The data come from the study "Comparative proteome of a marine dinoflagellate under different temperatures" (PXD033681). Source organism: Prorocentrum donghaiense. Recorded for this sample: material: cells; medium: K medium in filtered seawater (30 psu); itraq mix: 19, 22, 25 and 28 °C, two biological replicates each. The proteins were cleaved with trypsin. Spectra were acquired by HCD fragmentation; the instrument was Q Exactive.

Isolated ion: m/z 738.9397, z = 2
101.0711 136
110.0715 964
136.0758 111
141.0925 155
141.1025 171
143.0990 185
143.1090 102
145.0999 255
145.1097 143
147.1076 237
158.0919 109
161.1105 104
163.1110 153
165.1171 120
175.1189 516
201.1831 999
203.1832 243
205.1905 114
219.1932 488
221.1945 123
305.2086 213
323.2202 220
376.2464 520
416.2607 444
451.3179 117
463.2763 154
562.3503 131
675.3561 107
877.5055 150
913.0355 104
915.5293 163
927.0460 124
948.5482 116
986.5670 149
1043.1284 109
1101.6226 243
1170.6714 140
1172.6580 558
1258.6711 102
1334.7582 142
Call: (+304.21)-ASVLVATDVAAR
Reliability: moderate, 65%
Not ruled out: none of these [very weak, 35%]
Fragment matches: 158.0919 (y1-NH3) | 175.1189 (y1) | 376.2464 (b1) | 416.2607 (y4) | 463.2763 (b2) | 562.3503 (b3) | 915.5293 (y9) | 1101.6226 (y11)